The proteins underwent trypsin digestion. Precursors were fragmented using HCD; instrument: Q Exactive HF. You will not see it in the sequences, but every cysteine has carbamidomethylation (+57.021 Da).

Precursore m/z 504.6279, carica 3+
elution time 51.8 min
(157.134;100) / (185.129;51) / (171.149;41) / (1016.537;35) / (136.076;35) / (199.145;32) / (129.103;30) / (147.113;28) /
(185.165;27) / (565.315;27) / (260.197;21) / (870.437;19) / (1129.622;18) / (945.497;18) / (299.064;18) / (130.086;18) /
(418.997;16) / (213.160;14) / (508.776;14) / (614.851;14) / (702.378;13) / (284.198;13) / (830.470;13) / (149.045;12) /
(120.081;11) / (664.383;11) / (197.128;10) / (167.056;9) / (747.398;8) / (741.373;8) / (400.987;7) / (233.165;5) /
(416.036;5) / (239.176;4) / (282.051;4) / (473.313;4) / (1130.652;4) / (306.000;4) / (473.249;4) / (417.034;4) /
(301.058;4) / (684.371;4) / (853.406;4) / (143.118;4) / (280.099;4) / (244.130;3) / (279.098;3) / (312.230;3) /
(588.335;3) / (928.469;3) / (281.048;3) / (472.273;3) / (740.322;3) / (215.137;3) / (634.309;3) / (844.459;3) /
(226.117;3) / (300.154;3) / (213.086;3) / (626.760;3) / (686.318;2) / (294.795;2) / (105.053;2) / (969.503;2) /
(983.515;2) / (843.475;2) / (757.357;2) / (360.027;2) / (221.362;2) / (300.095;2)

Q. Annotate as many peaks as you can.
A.
147.11  y1
260.20  y2
473.31  y4
588.34  y5
702.38  y6
830.47  y7
945.50  y8
473.25  y8^2
1016.54  y9
508.78  y9^2
1129.62  y10
565.32  y10^2
614.85  y11^2
664.38  y12^2
185.13  b2
284.20  b3
129.10  y1-H2O
130.09  y1-NH3
684.37  y6-H2O
928.47  y8-NH3
157.13  a2
171.15  int VV-CO
185.17  int LV-CO
199.15  int VV
213.16  int LV
244.13  int DK
300.15  int IAD
312.23  int LVV

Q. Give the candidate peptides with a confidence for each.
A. ALVVIADKNDNVIK 0.90

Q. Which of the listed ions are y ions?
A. y1, y2, y4, y5, y6, y7, y8, y9, y10, y11 and y12.

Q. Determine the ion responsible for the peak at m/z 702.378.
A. m/z 702.378 is assigned as y6, that is, the last 6 residues (NDNVIK), charge 1+.